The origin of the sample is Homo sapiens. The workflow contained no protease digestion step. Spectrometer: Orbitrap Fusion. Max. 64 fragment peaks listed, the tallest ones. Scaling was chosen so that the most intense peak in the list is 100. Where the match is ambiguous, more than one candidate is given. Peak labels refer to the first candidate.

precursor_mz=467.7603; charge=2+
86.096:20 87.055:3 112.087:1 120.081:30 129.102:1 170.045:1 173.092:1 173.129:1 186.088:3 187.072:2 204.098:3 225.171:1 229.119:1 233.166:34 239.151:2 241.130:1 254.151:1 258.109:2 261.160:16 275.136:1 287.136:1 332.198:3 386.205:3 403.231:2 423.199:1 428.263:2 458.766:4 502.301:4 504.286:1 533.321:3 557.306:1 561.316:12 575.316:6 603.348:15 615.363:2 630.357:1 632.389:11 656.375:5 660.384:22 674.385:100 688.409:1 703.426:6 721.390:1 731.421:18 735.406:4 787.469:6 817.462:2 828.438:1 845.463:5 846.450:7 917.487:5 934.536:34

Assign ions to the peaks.
y2	204.098
y3	275.136
b5	561.316
b6	660.384
b7	731.421
b8	845.463
y2-H2O	186.088
y2-NH3	187.072
y3-NH3	258.109
b8-NH3	828.438
a5	533.321
a6	632.389
a7	703.426
Imm-L/I	86.096
Imm-N	87.055
Imm-R-NH3	112.087
Imm-F	120.081

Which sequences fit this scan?
RLFSGVANA (0.99)

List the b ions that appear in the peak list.
b5, b6, b7 and b8.